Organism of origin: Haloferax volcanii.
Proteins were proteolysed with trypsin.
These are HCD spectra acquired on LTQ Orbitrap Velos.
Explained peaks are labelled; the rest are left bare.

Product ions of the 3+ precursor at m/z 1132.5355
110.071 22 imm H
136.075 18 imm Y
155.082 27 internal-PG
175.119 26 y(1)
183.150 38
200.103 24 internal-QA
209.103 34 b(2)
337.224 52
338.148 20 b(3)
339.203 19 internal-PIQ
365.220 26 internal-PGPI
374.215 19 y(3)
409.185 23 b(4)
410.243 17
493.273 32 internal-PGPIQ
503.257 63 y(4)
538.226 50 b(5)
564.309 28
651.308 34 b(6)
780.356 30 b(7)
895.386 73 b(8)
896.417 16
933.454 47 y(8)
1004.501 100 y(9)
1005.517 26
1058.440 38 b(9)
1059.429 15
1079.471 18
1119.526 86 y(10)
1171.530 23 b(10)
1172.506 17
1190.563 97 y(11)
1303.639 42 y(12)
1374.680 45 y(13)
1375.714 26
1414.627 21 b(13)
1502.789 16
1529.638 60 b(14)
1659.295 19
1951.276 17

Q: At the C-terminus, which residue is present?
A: That is arginine (R).

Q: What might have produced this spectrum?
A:
1) HAEAELEDYLGDADPGPIQALAN[+0.9840]ATTLDEAQR (prob. 0.99)

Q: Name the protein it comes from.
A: DUF3209 family protein (FQA18_08820, A0A558GB54), residues 27 to 58; number of other genes with the same peptide: 1.

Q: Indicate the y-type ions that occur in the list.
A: y1, y3, y4, y8, y9, y10, y11, y12 and y13.

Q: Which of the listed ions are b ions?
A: b2, b3, b4, b5, b6, b7, b8, b9, b10, b13 and b14.